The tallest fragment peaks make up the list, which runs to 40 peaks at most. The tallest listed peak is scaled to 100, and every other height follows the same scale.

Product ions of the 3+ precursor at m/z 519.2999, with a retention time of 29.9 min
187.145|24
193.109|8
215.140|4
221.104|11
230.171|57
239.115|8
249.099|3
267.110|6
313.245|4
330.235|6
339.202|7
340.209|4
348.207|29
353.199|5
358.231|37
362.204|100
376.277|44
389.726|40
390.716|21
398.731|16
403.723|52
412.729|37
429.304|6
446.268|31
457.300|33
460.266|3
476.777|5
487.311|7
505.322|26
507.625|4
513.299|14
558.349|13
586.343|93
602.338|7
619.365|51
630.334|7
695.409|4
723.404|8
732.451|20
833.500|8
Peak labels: 362.20: b4++ | 586.34: b3 | 230.17: cleaved tag | 403.72: b5-H2O++ | 619.37: y3 | 376.28: y1 | 412.73: b5++ | 358.23: b1 | 457.30: b2 | 505.32: y2 | 187.15: int. TL-CO | 732.45: y4 | 513.30: precursor-H2O+++ | 558.35: a3 | 221.10: int. HT-H2O | 239.12: int. HT | 833.50: y5 | 723.40: b4 | 487.31: y2-H2O | 602.34: y3-NH3 | 429.30: a2 | 330.24: a1 | 267.11: int. EH | 353.20: b4-H2O++ | 476.78: y6-H2O++ | 695.41: a4 | 215.14: int. TL | 460.27: b6-H2O++ | 249.10: int. EH-H2O
Peptide: (+229.16)-QVEHTLNEK(+229.16), 99%
Modified residues: a TMT 6/10/11-plex tag on the N-terminus and a TMT 6/10/11-plex tag on K9
Formula: C62[13C]8H116N16[15N]2O21
Monoisotopic mass: 1554.8772 Da
Cleavages seen: 8 of 8
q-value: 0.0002
Taxon: Drosophila melanogaster
Observed mass: 1554.878 Da
Residues the ladder does not order: none

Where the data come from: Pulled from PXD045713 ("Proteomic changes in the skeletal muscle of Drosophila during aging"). Species sampled: Drosophila melanogaster. Sample conditions: run type: fraction series; strain: w1118; material: thorax (skeletal muscle), male; mixed conditions: age 1 week and 8 weeks; fraction: 8. The enzyme used for digestion was trypsin. MS instrument: Orbitrap Fusion | fragmentation: HCD.